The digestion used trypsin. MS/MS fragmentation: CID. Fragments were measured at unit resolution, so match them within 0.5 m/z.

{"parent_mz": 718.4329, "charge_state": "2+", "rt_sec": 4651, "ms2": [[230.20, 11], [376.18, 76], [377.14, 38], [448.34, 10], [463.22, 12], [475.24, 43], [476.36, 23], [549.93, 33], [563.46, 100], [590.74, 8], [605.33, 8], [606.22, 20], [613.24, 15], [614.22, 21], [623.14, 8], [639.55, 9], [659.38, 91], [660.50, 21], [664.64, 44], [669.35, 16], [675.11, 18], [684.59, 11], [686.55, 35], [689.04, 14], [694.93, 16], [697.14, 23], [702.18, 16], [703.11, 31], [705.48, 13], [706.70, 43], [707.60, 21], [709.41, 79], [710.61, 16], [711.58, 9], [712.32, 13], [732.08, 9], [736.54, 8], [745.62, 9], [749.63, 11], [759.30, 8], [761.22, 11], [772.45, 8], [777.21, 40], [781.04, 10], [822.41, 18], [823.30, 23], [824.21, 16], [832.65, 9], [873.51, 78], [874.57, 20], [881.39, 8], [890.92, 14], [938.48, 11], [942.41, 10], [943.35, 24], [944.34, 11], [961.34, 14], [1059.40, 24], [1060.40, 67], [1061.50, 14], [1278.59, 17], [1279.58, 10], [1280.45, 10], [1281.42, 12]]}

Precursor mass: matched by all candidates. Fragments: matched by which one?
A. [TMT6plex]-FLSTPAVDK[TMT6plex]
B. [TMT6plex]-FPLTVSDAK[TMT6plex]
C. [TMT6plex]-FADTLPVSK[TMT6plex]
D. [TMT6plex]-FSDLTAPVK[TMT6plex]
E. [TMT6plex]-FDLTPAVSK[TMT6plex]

C, namely [TMT6plex]-FADTLPVSK[TMT6plex].

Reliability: 98%
Explained peaks:
- y1, 376.18
- b2, 448.34
- y2, 463.22
- b3, 563.46
- y4, 659.38
- y4 13C, 660.50
- precursor-H2O^2, 709.41
- b5-H2O, 759.30
- y5, 772.45
- b5, 777.21
- y6, 873.51
- y6 13C, 874.57
- y8, 1059.40
- b8, 1060.40
- b8 13C, 1061.50